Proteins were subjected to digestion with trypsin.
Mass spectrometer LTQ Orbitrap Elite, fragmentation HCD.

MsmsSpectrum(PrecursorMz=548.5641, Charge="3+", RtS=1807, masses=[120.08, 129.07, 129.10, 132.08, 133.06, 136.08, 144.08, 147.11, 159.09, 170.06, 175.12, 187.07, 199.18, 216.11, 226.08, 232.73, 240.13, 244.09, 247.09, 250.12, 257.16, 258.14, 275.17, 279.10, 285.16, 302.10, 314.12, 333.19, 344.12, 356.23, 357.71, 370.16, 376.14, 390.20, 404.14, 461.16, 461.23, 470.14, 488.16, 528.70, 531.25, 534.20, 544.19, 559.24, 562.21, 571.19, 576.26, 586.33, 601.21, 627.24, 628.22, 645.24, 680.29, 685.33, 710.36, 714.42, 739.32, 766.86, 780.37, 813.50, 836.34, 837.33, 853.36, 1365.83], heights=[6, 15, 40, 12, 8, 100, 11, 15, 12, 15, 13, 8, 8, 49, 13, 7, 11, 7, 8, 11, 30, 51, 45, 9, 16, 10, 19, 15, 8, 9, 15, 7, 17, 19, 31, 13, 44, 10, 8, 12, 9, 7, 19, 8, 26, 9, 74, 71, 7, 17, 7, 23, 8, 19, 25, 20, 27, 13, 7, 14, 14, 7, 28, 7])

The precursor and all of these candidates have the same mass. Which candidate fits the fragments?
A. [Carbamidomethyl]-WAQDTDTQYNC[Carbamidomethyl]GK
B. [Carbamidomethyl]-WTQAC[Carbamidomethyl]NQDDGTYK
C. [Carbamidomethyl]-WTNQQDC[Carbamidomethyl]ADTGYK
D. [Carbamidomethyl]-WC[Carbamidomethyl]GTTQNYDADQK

[Carbamidomethyl]-WC[Carbamidomethyl]GTTQNYDADQK (D).

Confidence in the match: very likely, 90%
Peak annotations:
147.11 y1
275.17 y2
390.20 y3
461.23 y4
576.26 y5
739.32 y6
370.16 y6++
853.36 y7
404.14 b2
461.16 b3
562.21 b4
129.10 y1-H2O
257.16 y2-H2O
258.14 y2-NH3
559.24 y5-NH3
836.34 y7-NH3
544.19 b4-H2O
645.24 b5-H2O
216.11 a1
376.14 a2
187.07 int DA
244.09 int DQ
279.10 int YD
302.10 int DAD
136.08 immonium Y
159.09 immonium W